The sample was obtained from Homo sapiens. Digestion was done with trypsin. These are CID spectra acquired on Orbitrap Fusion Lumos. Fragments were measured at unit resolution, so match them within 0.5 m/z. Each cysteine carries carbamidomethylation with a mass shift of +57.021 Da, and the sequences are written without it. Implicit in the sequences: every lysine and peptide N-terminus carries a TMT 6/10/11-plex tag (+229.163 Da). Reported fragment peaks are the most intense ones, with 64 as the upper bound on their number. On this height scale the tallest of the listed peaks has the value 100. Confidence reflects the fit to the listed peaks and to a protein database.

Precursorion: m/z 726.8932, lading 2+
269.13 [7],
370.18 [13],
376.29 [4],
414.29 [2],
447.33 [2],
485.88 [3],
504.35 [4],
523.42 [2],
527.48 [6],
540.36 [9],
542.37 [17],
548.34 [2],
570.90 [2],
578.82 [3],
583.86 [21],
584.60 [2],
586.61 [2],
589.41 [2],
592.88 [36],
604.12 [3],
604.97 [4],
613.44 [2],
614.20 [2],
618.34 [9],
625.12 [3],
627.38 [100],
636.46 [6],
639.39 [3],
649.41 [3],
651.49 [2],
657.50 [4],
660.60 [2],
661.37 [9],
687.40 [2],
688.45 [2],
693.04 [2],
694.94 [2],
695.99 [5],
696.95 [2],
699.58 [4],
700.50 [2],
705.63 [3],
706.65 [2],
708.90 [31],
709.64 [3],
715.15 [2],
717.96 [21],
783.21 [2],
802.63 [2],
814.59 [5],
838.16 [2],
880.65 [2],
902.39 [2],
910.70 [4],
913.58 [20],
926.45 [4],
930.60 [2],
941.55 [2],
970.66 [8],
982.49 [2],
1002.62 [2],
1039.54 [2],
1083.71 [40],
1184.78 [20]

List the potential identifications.
ALIGDDVGLTSY
Conf.: 99%
Close rivals: nothing close

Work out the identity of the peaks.
y2 269.13, y3 370.18, y5 540.36, y6 639.39, y9 926.45, y10 1039.54, b2 414.29, b3 527.48, b5 699.58, b6 814.59, b7 913.58, b8 970.66, b9 1083.71, b10 1184.78, parent-H2O 2+ 717.96, b5 isotope 700.50

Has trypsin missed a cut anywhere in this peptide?
No, none.

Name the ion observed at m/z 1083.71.
Assignment for m/z 1083.71: b9, i.e. the first 9 residues (ALIGDDVGL), charge 1+.

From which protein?
Nuclear cap-binding protein subunit 3 (NCBP3, Q53F19), residues 317 to 328.

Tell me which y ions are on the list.
y2, y3, y5, y6, y9 and y10.